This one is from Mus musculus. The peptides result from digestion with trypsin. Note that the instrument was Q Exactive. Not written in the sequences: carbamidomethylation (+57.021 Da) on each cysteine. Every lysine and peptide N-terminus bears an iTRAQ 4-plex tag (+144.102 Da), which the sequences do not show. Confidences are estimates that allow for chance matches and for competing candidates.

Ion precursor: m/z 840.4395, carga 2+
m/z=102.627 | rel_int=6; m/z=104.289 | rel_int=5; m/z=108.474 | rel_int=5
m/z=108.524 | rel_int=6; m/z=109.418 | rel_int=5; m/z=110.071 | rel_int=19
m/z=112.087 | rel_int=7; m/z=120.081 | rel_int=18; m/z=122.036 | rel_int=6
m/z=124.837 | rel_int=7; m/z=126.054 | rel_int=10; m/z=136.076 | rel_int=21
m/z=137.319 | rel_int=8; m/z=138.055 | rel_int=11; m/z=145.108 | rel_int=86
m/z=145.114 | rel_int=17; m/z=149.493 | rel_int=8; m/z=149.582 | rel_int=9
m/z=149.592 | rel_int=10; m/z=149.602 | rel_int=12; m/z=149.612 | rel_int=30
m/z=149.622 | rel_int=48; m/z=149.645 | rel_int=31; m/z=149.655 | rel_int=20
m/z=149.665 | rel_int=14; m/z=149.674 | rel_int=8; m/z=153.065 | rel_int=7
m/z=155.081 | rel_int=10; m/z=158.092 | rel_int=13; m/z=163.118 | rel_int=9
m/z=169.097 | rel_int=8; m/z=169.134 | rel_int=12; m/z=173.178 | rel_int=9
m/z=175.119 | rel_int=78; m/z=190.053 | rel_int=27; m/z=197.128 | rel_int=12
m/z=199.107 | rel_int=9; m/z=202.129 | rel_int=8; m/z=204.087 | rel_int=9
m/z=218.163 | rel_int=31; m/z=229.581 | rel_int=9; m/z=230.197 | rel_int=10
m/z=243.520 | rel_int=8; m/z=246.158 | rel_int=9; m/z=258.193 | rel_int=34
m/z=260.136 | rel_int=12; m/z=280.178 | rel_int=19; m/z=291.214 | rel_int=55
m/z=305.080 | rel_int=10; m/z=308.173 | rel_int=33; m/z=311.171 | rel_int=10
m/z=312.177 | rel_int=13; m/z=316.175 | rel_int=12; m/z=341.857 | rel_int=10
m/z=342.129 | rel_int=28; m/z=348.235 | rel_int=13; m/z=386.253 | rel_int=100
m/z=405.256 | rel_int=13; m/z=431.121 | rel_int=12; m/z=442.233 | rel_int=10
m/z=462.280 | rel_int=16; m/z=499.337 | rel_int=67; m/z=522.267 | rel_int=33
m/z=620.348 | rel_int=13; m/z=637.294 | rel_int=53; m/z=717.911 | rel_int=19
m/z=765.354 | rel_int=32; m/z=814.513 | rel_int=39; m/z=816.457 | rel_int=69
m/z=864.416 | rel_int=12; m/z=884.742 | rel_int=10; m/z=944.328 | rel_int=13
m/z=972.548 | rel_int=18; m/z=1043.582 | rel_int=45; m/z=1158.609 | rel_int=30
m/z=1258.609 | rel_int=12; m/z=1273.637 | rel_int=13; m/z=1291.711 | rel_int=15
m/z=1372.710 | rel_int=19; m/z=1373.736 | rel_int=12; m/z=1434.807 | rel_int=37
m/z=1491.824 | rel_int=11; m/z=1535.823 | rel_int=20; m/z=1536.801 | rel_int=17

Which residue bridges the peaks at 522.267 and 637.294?
Gap: 115.027 | Match: aspartate (D) | Residue mass: 115.027

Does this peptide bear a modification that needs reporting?
No reportable modification.

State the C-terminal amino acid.
Arginine, i.e. R.

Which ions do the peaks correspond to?
| m/z | ion |
|---|---|
| 175.119 | y1 +R |
| 816.457 | y8 |
| 972.548 | y10 +GV |
| 1043.582 | y11 +A |
| 1158.609 | y12 +D |
| 1273.637 | y13 +D |
| 1372.710 | y14 +V |
| 308.173 | b1 +Y |
| 522.267 | b3 +VD |
| 637.294 | b4 +D |
| 765.354 | b6 +AG |
| 864.416 | b7 +V |
| 158.092 | y1-NH3 |
| 280.178 | a1 |
| 442.233 | int PVSSA |
| 112.087 | Imm-R-NH3 |
| 136.076 | Imm-Y |
| 145.108 | tag ion |

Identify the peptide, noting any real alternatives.
YVDDAGVPVSSAISR (99%)

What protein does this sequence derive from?
Exostosin-2 (Ext2, P70428), residues 114 to 128.